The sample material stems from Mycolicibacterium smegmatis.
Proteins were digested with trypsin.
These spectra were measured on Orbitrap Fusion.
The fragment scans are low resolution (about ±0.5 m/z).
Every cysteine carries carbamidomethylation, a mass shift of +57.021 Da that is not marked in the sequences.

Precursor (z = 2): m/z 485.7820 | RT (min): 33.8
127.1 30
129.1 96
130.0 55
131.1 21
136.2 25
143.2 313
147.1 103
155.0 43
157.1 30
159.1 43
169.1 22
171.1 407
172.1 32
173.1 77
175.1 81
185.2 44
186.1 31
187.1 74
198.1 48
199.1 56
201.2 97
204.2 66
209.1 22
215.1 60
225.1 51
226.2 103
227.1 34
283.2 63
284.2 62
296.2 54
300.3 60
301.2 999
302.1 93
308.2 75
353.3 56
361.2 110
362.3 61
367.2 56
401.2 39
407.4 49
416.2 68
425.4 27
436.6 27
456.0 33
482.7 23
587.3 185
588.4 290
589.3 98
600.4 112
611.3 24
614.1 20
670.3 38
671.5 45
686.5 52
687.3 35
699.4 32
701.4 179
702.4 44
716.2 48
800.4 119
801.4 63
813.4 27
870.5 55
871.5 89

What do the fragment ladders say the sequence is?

The precursor's neutral mass is 969.549 Da, given m/z 485.7820 and charge 2+.

We read the y series from the C-terminus, starting from water plus a proton (19.018):
y1 147.1: +128.1 = K/Q
y2 204.2: +57.1 = G
y3 301.2: +97.0 = P
y4 416.2: +115.0 = D
y6 600.4: +184.2 = a gap that fits A + L/I, or P + S (order open)
y7 701.4: +101.0 = T
y8 800.4: +99.0 = V
y9 871.5: +71.1 = A
From the last y ion to the intact peptide (MH+): 99.1 = V

These singly charged ions give only part of the sequence: VAVT<184.2>DPG(K/Q).

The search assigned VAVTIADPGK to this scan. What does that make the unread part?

Gap 184.2 -> IA (184.121)
Its calculated mass is 969.549 Da, and the precursor gives 969.549.

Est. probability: 99%
Ions assigned: y(1)-H2O 129.1, a(2) 143.2, y(1) 147.1, b(2) 171.1, y(2)-NH3 187.1, y(2) 204.2, y(3)-H2O 283.2, y(3) 301.2, b(4)-H2O 353.3, y(4) 416.2, y(6) 600.4, y(7) 701.4, y(7) M+1 702.4, y(8) 800.4, y(8) M+1 801.4, y(9) 871.5